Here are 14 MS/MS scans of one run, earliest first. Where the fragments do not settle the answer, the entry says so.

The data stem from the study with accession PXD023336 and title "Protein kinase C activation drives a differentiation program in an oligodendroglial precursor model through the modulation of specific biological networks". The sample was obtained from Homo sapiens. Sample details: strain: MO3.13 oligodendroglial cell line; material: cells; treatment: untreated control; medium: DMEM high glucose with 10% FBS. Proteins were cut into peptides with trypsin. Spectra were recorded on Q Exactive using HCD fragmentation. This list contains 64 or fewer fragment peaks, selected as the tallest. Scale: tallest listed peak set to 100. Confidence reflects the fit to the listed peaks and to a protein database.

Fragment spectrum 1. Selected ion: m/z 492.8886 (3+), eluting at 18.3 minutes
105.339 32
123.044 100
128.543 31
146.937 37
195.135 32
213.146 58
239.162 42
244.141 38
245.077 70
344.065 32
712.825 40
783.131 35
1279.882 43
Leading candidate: no peptide assigned
Observed mass: 1475.644 Da

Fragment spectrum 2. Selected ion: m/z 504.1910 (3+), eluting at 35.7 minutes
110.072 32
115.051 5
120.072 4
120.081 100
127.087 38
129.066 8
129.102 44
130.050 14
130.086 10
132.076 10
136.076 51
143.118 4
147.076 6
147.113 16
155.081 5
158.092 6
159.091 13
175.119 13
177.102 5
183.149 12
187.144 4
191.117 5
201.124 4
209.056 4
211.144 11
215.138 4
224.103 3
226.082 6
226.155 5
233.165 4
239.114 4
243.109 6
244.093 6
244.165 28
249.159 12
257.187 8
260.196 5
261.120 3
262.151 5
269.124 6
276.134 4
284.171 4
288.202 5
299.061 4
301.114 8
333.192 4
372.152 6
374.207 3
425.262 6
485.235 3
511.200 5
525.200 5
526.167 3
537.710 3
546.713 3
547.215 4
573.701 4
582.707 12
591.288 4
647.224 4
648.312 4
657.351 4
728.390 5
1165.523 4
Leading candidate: LTWHSC[+57.0215]PEDEAQ plus a calcium ion in place of two protons (+37.947 Da), site not determined
Reliability: low
Observed mass: 1509.551 Da
Ion assignments: {"147.08": "y1", "215.14": "b2", "525.20": "b8++", "582.71": "b9++", "647.22": "b10++", "129.07": "y1-H2O", "130.05": "y1-NH3", "573.70": "b9-H2O++", "187.14": "a2", "110.07": "H immonium", "159.09": "W immonium"}

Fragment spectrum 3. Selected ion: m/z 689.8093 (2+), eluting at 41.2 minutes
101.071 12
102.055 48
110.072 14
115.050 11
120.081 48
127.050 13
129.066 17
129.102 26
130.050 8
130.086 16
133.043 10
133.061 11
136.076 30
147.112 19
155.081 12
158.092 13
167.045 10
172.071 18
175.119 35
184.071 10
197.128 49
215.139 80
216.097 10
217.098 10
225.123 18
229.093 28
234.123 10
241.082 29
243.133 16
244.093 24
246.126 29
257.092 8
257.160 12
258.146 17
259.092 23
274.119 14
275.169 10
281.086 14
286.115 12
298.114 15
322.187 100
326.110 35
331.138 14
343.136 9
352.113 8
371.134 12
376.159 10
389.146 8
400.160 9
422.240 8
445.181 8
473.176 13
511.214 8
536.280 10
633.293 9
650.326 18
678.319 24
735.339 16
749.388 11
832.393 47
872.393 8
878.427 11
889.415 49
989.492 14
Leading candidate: GGGGNFGPGPGSN[+0.9840]FR
Reliability: high
Mods: deamidation on N13; Mass error: -1.5 ppm; From protein: Heterogeneous nuclear ribonucleoproteins A2/B1 (HNRNPA2B1, P22626); Position in protein: 214-228; Observed mass: 1377.604 Da; Residues whose order the peaks leave open: P10-N13
Ion assignments: {"175.12": "y1", "322.19": "y2", "678.32": "y6", "735.34": "y7", "832.39": "y8", "889.42": "y9", "115.05": "b2", "172.07": "b3", "229.09": "b4", "343.14": "b5", "158.09": "y1-NH3", "872.39": "y9-NH3", "326.11": "b5-NH3", "473.18": "b6-NH3", "286.12": "int. GGGN", "376.16": "int. GGNF", "511.21": "int. PGPGSN[+0.9840]", "120.08": "F immonium"}

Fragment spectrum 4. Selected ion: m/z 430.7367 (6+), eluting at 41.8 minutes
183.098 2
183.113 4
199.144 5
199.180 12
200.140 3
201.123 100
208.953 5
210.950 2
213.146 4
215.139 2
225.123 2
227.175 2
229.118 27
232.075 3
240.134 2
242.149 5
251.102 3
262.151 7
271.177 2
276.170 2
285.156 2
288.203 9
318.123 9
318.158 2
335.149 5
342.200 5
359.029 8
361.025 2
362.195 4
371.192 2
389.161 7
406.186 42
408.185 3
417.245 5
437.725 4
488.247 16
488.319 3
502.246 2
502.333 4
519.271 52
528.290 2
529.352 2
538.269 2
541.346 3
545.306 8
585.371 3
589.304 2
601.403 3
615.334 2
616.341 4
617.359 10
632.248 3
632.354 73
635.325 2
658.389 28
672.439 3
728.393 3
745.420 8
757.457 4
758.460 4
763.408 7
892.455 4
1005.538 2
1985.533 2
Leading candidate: unknown
Observed mass: 2578.377 Da

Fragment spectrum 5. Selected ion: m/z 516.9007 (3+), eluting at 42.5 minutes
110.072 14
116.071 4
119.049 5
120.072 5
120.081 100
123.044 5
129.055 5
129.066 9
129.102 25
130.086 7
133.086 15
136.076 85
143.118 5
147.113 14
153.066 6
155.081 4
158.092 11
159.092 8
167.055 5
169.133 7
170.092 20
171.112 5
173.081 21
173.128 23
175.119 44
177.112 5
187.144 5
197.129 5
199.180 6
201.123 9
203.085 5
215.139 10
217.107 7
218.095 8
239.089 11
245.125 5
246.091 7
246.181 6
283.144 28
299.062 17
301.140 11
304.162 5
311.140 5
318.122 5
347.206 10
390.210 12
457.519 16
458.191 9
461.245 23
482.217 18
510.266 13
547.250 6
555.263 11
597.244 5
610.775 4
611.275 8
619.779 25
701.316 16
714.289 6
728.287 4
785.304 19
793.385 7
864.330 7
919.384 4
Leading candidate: FYEQMNGPVAGASR with a sodium ion in place of a proton (+21.982 Da); the site is not settled
Reliability: low
Observed mass: 1547.680 Da
Ion assignments: {"175.12": "y1", "390.21": "y4", "461.25": "y5", "619.78": "y12++", "701.32": "y13++", "311.14": "b2", "158.09": "y1-NH3", "245.13": "y2-NH3", "610.78": "y12-H2O++", "611.28": "y12-NH3++", "283.14": "a2", "129.07": "int. AG", "143.12": "int. VA-CO", "155.08": "int. GP", "169.13": "int. PV-CO", "171.11": "int. VA", "197.13": "int. PV", "218.10": "int. MN-CO", "246.09": "int. MN", "120.08": "F immonium", "136.08": "Y immonium"}

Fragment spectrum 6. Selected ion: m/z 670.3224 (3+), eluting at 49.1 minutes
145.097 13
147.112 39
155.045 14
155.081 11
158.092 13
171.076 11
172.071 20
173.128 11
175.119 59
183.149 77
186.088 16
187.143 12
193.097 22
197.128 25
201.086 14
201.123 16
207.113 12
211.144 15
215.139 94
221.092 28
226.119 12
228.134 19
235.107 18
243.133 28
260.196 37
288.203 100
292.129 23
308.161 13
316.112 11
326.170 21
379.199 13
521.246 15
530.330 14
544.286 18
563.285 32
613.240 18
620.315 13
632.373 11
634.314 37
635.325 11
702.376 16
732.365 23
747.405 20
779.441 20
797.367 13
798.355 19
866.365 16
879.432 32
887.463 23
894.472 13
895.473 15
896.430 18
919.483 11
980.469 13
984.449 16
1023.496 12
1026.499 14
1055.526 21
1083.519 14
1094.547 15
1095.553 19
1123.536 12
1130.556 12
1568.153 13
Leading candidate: GNPIC[+57.0215]SLHDQGAGGN[+0.9840]GNVLK
Reliability: fairly high
Mods: carbamidomethylation on C5 and deamidation on N15; Mass error: +1.1 ppm; From protein: Phosphoribosylformylglycinamidine synthase (PFAS, O15067); Position in protein: 508-527; Observed mass: 2007.945 Da; Residues whose order the peaks leave open: G1-N2, P3-L7, D9-Q10, G11-G13, G14-N15, G16-V18
Ion assignments: {"147.11": "y1", "260.20": "y2", "530.33": "y5", "702.38": "y7", "887.46": "y10", "1130.56": "y12", "634.31": "y13++", "172.07": "b2", "155.05": "b2-NH3"}

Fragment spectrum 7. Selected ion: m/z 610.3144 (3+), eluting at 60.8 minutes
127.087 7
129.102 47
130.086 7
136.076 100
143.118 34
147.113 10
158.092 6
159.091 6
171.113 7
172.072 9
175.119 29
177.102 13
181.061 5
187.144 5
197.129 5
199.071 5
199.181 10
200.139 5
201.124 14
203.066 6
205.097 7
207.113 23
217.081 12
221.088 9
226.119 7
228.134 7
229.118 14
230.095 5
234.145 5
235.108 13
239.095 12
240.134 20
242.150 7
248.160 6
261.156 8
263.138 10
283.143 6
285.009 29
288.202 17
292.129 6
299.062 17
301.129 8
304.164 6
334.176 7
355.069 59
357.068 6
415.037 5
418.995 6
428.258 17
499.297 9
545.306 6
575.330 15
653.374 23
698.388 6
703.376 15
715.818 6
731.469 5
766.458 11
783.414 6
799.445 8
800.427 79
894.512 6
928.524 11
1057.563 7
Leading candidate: GIYAYGFEKPSAIQQ[+0.9840]R
Reliability: fairly high
Close rivals: GIYAYGFEKPSAIQ[+0.9840]QR, very low
Mods: deamidation on Q15; Mass error: +3.2 ppm; Observed mass: 1827.921 Da; Residues whose order the peaks leave open: G1-I2, A4-F7, S11-A12, I13-Q14
Ion assignments (first sequence): {"175.12": "y1", "304.16": "y2", "545.31": "y4", "703.38": "y6", "800.43": "y7", "928.52": "y8", "1057.56": "y9", "171.11": "b2", "334.18": "b3", "158.09": "y1-NH3", "143.12": "a2", "292.13": "int. AYG", "136.08": "Y immonium"}

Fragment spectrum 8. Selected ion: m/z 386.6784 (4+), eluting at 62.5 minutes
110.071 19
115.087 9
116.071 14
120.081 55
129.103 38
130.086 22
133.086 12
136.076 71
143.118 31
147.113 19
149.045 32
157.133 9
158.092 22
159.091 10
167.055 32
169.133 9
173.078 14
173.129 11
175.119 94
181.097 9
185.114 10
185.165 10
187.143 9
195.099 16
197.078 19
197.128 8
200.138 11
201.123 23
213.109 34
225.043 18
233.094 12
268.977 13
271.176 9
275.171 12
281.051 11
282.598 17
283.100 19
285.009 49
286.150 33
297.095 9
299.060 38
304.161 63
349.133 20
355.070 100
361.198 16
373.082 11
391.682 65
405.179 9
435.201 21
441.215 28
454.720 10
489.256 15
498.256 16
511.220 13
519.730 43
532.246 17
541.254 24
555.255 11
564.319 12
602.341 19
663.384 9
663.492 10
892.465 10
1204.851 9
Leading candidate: VKEGMNIVEAMER and a calcium ion in place of two protons (+37.947 Da), position not fixed by the fragments
Reliability: low
Observed mass: 1542.684 Da
Ion assignments: {"175.12": "y1", "304.16": "y2", "435.20": "y3", "349.13": "b6++", "519.73": "b9++", "555.26": "b10++", "158.09": "y1-NH3", "286.15": "y2-H2O", "511.22": "b9-NH3++"}

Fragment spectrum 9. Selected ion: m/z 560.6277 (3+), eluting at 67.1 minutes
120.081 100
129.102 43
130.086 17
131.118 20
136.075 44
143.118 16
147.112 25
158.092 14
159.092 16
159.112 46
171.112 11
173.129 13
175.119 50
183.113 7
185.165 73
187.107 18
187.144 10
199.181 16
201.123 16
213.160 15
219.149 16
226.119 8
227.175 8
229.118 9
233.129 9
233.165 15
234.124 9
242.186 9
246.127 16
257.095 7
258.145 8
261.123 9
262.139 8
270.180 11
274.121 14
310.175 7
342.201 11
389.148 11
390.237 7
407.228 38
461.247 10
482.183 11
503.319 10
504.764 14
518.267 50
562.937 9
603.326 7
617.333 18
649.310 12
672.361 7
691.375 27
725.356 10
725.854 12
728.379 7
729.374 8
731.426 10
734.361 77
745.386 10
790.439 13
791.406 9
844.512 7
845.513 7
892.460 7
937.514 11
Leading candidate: unknown
Observed mass: 1678.861 Da

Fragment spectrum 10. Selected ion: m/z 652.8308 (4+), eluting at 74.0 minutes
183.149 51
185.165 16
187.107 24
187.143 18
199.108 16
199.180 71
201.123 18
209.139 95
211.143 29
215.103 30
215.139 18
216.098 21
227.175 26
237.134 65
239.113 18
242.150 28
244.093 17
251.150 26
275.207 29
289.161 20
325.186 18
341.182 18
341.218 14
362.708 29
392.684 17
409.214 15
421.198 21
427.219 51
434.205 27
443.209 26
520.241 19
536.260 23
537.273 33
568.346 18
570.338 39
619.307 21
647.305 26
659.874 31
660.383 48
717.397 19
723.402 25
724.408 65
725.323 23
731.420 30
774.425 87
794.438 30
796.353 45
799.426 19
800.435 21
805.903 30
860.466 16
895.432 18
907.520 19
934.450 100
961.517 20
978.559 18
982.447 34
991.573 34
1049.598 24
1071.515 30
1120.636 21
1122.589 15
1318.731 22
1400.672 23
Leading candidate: EPAVSEPMRDQVARTHLTEDTPK selected as M+1
Reliability: low
Observed mass: 2607.294 Da (M+1 peak)
Ion assignments: {"805.90": "y14++", "443.21": "y4-NH3", "199.11": "a2"}

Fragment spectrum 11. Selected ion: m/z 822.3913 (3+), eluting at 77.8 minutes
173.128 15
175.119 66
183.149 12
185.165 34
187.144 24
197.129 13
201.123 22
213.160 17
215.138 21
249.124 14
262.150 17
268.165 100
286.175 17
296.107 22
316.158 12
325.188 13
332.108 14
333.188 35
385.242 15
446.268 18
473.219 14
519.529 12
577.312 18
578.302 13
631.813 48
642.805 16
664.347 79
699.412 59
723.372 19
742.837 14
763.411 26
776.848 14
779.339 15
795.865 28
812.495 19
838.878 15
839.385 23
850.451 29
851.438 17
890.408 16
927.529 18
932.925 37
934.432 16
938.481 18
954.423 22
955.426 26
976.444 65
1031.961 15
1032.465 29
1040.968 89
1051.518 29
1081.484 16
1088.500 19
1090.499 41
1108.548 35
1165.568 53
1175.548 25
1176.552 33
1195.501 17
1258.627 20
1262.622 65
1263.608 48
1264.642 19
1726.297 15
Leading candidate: none found
Observed mass: 2464.152 Da

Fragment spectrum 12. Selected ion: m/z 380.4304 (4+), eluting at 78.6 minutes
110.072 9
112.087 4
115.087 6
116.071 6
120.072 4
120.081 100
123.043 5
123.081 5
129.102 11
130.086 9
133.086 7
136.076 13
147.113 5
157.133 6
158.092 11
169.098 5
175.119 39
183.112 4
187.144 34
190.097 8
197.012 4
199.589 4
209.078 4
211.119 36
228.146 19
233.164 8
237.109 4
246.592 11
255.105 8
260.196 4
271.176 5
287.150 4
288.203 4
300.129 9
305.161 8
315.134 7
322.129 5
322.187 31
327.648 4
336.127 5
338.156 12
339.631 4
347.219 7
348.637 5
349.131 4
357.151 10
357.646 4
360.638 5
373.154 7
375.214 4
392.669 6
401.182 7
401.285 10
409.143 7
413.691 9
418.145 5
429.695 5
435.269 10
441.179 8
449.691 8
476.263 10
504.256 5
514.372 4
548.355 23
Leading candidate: ARFEELNADLFR and a calcium ion in place of two protons (+37.947 Da), position not fixed by the fragments
Reliability: fairly high
Observed mass: 1517.692 Da
Ion assignments: {"175.12": "y1", "322.19": "y2", "435.27": "y3", "228.15": "b2", "375.21": "b3", "504.26": "b4", "336.13": "b5++", "392.67": "b6++", "449.69": "b7++", "158.09": "y1-NH3", "305.16": "y2-NH3", "211.12": "b2-NH3", "441.18": "b7-NH3++", "347.22": "a3", "476.26": "a4", "112.09": "R-NH3 immonium", "120.08": "F immonium"}

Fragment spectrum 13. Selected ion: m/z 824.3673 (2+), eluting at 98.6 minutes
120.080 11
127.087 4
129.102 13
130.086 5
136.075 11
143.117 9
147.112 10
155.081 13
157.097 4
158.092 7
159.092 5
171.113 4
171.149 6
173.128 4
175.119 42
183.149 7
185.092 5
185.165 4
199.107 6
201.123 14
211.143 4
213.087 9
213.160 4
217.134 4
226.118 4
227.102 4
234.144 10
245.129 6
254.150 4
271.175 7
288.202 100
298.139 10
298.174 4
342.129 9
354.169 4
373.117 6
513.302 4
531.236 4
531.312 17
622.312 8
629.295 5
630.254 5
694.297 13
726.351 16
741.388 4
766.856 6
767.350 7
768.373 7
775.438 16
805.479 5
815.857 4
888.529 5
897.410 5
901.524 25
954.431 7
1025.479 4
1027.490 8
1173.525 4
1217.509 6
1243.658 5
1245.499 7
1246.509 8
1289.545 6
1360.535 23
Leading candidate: DSLLQDGEFSMDLR with a sodium ion in place of a proton (+21.982 Da) (unlocalised)
Reliability: very low
Observed mass: 1646.720 Da
Ion assignments: {"175.12": "y1", "288.20": "y2", "768.37": "y6", "897.41": "y7", "954.43": "y8", "694.30": "b6", "1245.50": "b11", "1360.54": "b12", "158.09": "y1-NH3", "271.18": "y2-NH3", "1217.51": "a11", "815.86": "prec-NH3++", "120.08": "F immonium", "1246.51": "b11 M+1"}

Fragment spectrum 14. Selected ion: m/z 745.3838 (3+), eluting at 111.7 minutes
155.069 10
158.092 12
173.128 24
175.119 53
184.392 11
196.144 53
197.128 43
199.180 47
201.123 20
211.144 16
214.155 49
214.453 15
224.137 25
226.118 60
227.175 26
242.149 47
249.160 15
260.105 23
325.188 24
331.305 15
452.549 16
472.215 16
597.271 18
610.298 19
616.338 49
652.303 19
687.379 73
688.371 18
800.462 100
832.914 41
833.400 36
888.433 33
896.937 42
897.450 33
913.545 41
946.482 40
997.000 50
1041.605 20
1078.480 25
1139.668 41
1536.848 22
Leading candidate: no reliable match
Observed mass: 2233.130 Da